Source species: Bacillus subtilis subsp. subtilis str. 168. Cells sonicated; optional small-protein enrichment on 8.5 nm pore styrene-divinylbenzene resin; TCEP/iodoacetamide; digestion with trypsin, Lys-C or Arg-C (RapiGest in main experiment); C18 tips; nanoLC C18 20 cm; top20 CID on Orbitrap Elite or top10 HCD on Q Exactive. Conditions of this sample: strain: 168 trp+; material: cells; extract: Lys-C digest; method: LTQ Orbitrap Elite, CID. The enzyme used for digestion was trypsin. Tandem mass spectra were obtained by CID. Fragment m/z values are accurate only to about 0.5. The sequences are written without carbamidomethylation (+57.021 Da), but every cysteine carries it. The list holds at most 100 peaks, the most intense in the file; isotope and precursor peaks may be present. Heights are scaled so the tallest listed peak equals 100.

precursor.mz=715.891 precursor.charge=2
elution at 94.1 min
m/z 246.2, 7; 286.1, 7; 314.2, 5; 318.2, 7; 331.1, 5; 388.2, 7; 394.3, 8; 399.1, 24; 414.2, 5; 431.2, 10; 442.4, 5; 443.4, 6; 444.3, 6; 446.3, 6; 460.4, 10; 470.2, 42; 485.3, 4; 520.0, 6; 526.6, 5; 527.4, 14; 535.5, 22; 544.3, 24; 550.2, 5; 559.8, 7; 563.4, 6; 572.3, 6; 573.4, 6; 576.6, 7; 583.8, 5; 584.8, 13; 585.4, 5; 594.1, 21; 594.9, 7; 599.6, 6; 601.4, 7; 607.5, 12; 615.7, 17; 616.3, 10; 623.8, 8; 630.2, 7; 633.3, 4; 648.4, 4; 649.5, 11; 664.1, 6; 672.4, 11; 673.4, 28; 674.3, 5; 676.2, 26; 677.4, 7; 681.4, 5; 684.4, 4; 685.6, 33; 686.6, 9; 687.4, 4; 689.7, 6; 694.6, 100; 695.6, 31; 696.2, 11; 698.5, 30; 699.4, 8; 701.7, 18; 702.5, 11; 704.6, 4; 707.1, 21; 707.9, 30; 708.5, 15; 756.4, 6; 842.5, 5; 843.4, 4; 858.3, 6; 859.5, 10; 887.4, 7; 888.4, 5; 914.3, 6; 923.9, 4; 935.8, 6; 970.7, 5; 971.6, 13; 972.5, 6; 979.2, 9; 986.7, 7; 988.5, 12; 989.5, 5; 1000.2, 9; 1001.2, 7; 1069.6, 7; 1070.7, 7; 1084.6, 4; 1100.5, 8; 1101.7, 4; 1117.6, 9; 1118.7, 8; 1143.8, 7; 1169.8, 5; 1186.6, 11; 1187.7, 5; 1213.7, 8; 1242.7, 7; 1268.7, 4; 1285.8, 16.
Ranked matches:
  SLLEEDK[Carbamyl]IELAK (0.30)
  none of these (0.70)
Observed mass: 1429.767 Da
Labelled peaks: a5 544.3 | precursor-H2O(2+) 707.1 | y10(2+) 615.7 | b8 971.6 | y8 988.5 | y11(2+) 672.4 | y7 859.5 | y4 460.4 | y9 1117.6 | y9 M+1 1118.7 | a3 286.1 | b7 858.3 | b5 572.3 | b8 M+1 972.5 | y8 M+1 989.5 | y7-NH3 842.5